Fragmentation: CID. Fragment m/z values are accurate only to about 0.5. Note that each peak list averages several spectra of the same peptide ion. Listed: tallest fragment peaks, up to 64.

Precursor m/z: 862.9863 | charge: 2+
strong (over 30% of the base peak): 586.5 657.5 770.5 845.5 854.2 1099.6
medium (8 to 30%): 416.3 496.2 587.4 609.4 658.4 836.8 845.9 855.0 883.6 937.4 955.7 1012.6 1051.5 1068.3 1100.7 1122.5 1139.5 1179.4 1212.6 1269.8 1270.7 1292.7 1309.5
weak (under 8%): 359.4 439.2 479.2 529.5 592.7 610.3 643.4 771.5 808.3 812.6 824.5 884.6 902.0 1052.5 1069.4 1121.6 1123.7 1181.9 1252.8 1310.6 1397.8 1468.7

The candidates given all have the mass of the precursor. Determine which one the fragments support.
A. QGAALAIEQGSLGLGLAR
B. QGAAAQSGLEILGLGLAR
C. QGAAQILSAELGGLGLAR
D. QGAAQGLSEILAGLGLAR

D.

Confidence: 99%
Peak labels:
y3 359.4
y4 416.3
b5-NH3 439.2
b6-NH3 496.2
y5 529.5
y6 586.5
y6 13C 587.4
b7-NH3 609.4
b7-NH3 13C 610.3
y7 657.5
y7 13C 658.4
y8 770.5
y8 13C 771.5
b9-H2O 824.5
precursor-H2O++ 854.2
y9 883.6
y9 13C 884.6
b10-H2O 937.4
b10 955.7
y10 1012.6
b11-NH3 1051.5
b11-NH3 13C 1052.5
y11 1099.6
y11 13C 1100.7
b12-H2O 1121.6
b12-NH3 1122.5
b12-NH3 13C 1123.7
b12 1139.5
y12 1212.6
y13-NH3 1252.8
y13 1269.8
y13 13C 1270.7
b14-NH3 1292.7
b14 1309.5
b14 13C 1310.6
y14 1397.8
y15 1468.7